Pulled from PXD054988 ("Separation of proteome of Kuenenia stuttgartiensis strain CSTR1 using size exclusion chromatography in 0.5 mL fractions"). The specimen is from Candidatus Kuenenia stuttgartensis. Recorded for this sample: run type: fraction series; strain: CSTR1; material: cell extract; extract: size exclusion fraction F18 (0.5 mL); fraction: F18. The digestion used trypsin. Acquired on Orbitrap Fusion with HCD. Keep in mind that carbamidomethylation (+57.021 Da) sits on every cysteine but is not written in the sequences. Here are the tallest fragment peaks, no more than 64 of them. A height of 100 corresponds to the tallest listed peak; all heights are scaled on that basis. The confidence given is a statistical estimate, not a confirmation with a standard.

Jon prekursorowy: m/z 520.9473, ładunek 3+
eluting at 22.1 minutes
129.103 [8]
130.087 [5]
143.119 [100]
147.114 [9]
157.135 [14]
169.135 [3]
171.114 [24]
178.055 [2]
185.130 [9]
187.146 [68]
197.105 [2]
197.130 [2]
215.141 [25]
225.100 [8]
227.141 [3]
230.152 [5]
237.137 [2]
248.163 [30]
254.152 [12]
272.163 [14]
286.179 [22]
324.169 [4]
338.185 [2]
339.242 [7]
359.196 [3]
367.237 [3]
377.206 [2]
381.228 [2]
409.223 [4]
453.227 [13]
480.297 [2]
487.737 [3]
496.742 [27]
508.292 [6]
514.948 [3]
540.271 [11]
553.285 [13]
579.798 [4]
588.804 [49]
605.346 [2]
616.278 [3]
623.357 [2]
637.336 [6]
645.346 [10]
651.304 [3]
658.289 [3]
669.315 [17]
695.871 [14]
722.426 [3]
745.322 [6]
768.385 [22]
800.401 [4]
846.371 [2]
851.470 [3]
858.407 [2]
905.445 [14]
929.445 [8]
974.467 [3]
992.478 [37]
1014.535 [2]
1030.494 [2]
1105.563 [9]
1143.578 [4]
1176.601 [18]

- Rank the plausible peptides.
  GITIAISHVEYETK
Probability: 99%

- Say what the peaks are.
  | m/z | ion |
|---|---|
| 129.103 | y1-H2O |
| 130.087 | y1-NH3 |
| 143.119 | a2 |
| 147.114 | y1 |
| 157.135 | int(IA-CO) |
| 171.114 | b2 |
| 185.130 | int(IA) |
| 187.146 | int(IT-CO) |
| 197.105 | int(SH-CO) |
| 197.130 | int(IT-H2O) |
| 215.141 | int(IT) |
| 225.100 | int(SH) |
| 230.152 | y2-H2O |
| 237.137 | int(HV) |
| 248.163 | y2 |
| 254.152 | b3-H2O |
| 272.163 | b3 |
| 286.179 | int(TIA) |
| 324.169 | int(SHV) |
| 338.185 | int(ISH) |
| 359.196 | y3-H2O |
| 367.237 | b4-H2O |
| 377.206 | y3 |
| 409.223 | int(AISH) |
| 453.227 | y7²⁺ |
| 487.737 | y8-H2O²⁺ |
| 496.742 | y8²⁺ |
| 514.948 | parent-H2O³⁺ |
| 540.271 | y4 |
| 553.285 | y9²⁺ |
| 579.798 | y10-H2O²⁺ |
| 588.804 | y10²⁺ |
| 645.346 | y11²⁺ |
| 651.304 | y5-H2O |
| 669.315 | y5 |
| 695.871 | y12²⁺ |
| 768.385 | y6 |
| 905.445 | y7 |
| 974.467 | y8-H2O |
| 992.478 | y8 |
| 1105.563 | y9 |
| 1176.601 | y10 |

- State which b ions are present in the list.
  b2 and b3.